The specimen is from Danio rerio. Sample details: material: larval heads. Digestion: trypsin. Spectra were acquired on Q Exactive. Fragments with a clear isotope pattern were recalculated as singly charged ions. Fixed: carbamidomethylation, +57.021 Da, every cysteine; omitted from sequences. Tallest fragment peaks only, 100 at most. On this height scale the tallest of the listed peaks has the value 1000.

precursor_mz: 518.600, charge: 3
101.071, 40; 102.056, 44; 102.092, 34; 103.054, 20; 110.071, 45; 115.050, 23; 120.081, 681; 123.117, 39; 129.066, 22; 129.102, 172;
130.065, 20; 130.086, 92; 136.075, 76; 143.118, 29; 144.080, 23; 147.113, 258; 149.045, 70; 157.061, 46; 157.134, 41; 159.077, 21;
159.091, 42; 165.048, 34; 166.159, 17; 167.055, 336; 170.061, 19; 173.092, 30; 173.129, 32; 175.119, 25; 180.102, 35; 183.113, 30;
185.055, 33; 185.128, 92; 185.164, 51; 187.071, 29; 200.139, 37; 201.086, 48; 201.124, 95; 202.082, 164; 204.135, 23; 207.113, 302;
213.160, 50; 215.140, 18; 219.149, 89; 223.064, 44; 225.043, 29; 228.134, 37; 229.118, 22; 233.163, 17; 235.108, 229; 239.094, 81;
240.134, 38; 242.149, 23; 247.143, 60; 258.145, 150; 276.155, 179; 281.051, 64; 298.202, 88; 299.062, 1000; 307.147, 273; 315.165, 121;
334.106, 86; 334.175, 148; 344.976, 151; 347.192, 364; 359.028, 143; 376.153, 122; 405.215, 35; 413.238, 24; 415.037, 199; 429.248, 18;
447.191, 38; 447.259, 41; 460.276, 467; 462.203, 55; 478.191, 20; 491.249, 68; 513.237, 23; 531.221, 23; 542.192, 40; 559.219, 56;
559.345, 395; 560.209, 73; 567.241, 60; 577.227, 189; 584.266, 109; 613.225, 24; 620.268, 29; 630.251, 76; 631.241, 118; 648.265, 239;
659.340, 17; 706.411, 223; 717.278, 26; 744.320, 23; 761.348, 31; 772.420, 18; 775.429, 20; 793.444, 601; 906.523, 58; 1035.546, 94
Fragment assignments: 102.056 is E immonium | 120.081 is F immonium | 129.102 is y(1)-18 | 130.086 is y(1)-17 | 147.113 is y(1) | 157.134 is int. AI-28 | 159.077 is int. DA-28 | 173.092 is int. AE-28 | 173.129 is int. IS-28 | 183.113 is int. IS-18 | 185.055 is b(2)-17 | 185.128 is int. AI | 185.164 is int. VL-28 | 187.071 is int. DA | 200.139 is int. NL-28 | 201.086 is int. AE | 201.124 is int. IS | 202.082 is b(2) | 207.113 is int. SF-28 | 213.160 is int. VL | 219.149 is int. FV-28 | 228.134 is int. NL | 235.108 is int. SF | 247.143 is int. FV | 258.145 is y(2)-18 | 276.155 is y(2) | 315.165 is b(3) | 334.106 is int. M[+15.9949]DA | 334.175 is int. SFV | 347.192 is y(3) | 376.153 is int. LM[+15.9949]D | 413.238 is int. VLAE | 447.191 is int. LM[+15.9949]DA | 447.259 is int. ISFV | 460.276 is y(4) | 462.203 is b(4) | 559.219 is b(5)-18 | 559.345 is y(5) | 577.227 is b(5) | 584.266 is b(6)-64 | 620.268 is a(6) | 630.251 is b(6)-18 | 631.241 is b(6)-17 | 648.265 is b(6) | 706.411 is y(6) | 744.320 is b(7)-17 | 761.348 is b(7) | 775.429 is y(7)-18 | 793.444 is y(7) | 906.523 is y(8)
Peptide: SNLM[+15.9949]DAISFVLAEK
Est. probability: 99%
Mods: oxidation on M4
Elemental formula: C68H112N16O23S
Theoretical neutral mass: 1552.7807 Da
Share of listed intensity explained: 64%
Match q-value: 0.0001
Order taken from the database: S1-N2